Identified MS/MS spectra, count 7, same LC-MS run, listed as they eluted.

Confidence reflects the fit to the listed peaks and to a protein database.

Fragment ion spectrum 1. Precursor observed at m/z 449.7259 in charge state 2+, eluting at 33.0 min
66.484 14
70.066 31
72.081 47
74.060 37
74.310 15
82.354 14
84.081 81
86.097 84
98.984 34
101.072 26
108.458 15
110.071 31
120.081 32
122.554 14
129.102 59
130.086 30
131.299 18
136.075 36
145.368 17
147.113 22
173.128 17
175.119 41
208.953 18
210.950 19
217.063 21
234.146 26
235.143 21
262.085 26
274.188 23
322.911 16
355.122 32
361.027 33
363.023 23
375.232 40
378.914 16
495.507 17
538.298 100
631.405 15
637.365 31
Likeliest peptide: M(ox)NVYTVR
Estimated probability: 0.99
Modifications: oxidation on M1
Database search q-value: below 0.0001
Protein match: Phosphoglucomutase (BATR1942_02255, A0ABN3Z9K5)
Protein positions: 60-66
Taxon: Bacillus atrophaeus
Fragment annotation: 175.119 (y1), 274.188 (y2), 375.232 (y3), 538.298 (y4), 637.365 (y5), 262.085 (b2), 72.081 (imm V), 74.060 (imm T), 136.075 (imm Y)

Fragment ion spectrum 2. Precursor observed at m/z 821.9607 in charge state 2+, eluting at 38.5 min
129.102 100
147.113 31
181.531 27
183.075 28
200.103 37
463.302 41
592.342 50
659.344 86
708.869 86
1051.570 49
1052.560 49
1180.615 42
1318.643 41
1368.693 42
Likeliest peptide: LIVHESVKDEFAKK
Estimated probability: 0.90
Modifications: none
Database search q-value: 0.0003
Protein match: Aldehyde dehydrogenase (BATR1942_20665, A0ABN3ZJD4)
Protein positions: 272-285
Taxon: Bacillus atrophaeus
Fragment annotation: 147.113 (y1), 1051.570 (y9), 1180.615 (y10), 659.344 (y11++), 708.869 (y12++), 463.302 (b4), 592.342 (b5), 1368.693 (b12), 129.102 (y1-H2O)

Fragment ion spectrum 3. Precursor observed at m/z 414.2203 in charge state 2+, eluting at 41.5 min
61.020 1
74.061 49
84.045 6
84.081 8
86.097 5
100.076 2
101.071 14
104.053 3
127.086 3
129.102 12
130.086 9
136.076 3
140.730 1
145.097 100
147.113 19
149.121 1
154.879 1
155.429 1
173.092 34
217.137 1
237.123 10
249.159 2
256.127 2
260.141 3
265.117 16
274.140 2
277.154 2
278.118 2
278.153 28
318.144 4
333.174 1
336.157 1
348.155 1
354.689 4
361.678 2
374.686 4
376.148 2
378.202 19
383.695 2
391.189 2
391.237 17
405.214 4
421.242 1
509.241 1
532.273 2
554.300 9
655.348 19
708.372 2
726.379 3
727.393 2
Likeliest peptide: TATYLMK
Estimated probability: 0.98
Modifications: none
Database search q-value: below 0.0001
Protein match: Spore coat protein (BATR1942_02180, A0ABM5LUP9)
Protein positions: 62-68
Taxon: Bacillus atrophaeus
Fragment annotation: 147.113 (y1), 278.153 (y2), 391.237 (y3), 554.300 (y4), 655.348 (y5), 726.379 (y6), 173.092 (b2), 274.140 (b3), 129.102 (y1-H2O), 130.086 (y1-NH3), 260.141 (y2-H2O), 708.372 (y6-H2O), 354.689 (y6-H2O++), 256.127 (b3-H2O), 532.273 (b5-H2O), 74.061 (a1), 145.097 (a2), 405.214 (p-H2O++), 237.123 (internal TY-CO), 249.159 (internal YL-CO), 265.117 (internal TY), 277.154 (internal YL), 318.144 (internal ATY-H2O), 336.157 (internal ATY), 378.202 (internal TYL), 509.241 (internal TYLM), 84.081 (imm K-NH3), 86.097 (imm L/I), 104.053 (imm M), 136.076 (imm Y)

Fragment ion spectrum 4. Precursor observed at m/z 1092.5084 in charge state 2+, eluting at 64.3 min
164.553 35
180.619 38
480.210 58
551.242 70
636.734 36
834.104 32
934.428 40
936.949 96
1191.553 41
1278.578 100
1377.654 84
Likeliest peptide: (pyro)-QAEPAAQQVSQEAQEESKSR
Estimated probability: 0.90
Modifications: cyclisation to pyroglutamate on the N-terminus
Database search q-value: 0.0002
Protein match: Dihydrolipoyllysine-residue succinyltransferase component of 2-oxoglutarate dehydrogenase complex (BATR1942_08350, A0ABM5LXY8)
Protein positions: 102-121
Taxon: Bacillus atrophaeus
Fragment annotation: 1191.553 (y10), 1278.578 (y11), 1377.654 (y12), 936.949 (y17++), 480.210 (b5), 551.242 (b6)

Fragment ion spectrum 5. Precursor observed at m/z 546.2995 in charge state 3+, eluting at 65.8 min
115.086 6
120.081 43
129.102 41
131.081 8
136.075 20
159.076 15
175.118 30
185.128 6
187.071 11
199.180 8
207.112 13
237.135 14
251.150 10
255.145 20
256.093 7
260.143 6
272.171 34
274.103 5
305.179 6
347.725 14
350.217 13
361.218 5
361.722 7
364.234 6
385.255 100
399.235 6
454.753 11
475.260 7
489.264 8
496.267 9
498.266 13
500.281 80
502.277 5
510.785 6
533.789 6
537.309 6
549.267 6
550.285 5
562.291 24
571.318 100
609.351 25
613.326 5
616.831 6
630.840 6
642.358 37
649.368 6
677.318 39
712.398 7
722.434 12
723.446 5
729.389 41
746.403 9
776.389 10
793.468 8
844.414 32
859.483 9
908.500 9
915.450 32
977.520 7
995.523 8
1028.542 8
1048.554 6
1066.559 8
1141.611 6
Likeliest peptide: MKVHLIADSAADLPR
Estimated probability: 0.98
Modifications: none
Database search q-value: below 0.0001
Protein match: DegV family protein (BATR1942_03170, A0ABM5LUK0)
Protein positions: 1-15
Taxon: Bacillus atrophaeus
Fragment annotation: 175.118 (y1), 272.171 (y2), 385.255 (y3), 500.281 (y4), 571.318 (y5), 642.358 (y6), 729.389 (y7), 844.414 (y8), 915.450 (y9), 1028.542 (y10), 1141.611 (y11), 260.143 (b2), 496.267 (b4), 609.351 (b5), 305.179 (b5++), 722.434 (b6), 361.722 (b6++), 793.468 (b7), 908.500 (b8), 454.753 (b8++), 995.523 (b9), 498.266 (b9++), 1066.559 (b10), 533.789 (b10++), 255.145 (y2-NH3), 630.840 (y12-H2O++), 977.520 (b9-H2O), 489.264 (b9-H2O++), 1048.554 (b10-H2O), 131.081 (internal SA-CO), 159.076 (internal SA), 185.128 (internal IA), 187.071 (internal AD), 237.135 (internal VH), 251.150 (internal HL), 256.093 (internal ADS-H2O), 274.103 (internal ADS), 350.217 (internal VHL), 364.234 (internal HLI)

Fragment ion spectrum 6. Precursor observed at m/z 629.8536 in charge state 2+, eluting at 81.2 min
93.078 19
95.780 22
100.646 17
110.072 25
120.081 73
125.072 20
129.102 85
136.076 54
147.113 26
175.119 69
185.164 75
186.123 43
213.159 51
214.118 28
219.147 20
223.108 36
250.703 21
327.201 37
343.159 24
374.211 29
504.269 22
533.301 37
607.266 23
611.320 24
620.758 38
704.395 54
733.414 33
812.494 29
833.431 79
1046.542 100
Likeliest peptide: LVNVESLTVER
Estimated probability: 0.99
Modifications: none
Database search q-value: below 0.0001
Protein match: histidine kinase (BATR1942_13695, A0ABM5M0K6)
Protein positions: 88-98
Taxon: Bacillus atrophaeus
Fragment annotation: 175.119 (y1), 504.269 (y4), 704.395 (y6), 833.431 (y7), 1046.542 (y9), 213.159 (b2), 327.201 (b3), 185.164 (a2), 186.123 (internal VN-CO), 214.118 (internal VN), 343.159 (internal NVE)

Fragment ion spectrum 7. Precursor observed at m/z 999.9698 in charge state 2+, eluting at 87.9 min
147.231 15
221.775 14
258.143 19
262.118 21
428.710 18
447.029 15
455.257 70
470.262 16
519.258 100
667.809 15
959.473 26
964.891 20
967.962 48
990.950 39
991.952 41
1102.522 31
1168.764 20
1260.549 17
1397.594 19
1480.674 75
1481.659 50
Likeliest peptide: GFGILNHTFDSYQPM(ox)QK
Estimated probability: 0.90
Modifications: oxidation on M15
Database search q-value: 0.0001
Protein match: Large ribosomal subunit assembly factor BipA (bipA, A0ABM5LW21)
Protein positions: 463-479
Taxon: Bacillus atrophaeus
Fragment annotation: 519.258 (y4), 1260.549 (y10), 1397.594 (y11), 262.118 (b3), 1102.522 (b10), 1480.674 (b13), 258.143 (y2-NH3), 455.257 (y4-CH4SO), 667.809 (b12-H2O++), 967.962 (p-CH4SO++), 990.950 (p-H2O++)

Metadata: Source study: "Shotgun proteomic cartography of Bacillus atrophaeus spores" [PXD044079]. The sample was obtained from Bacillus atrophaeus ATCC 9372. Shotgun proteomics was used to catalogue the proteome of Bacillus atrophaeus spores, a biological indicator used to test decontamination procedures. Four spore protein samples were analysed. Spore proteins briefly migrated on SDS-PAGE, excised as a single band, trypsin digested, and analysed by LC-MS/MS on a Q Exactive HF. Experimental condition: strain: ATCC 9372; material: spores; extract: SDS-PAGE single band, trypsin digest. The sample was digested using trypsin. Note that the instrument was Q Exactive HF.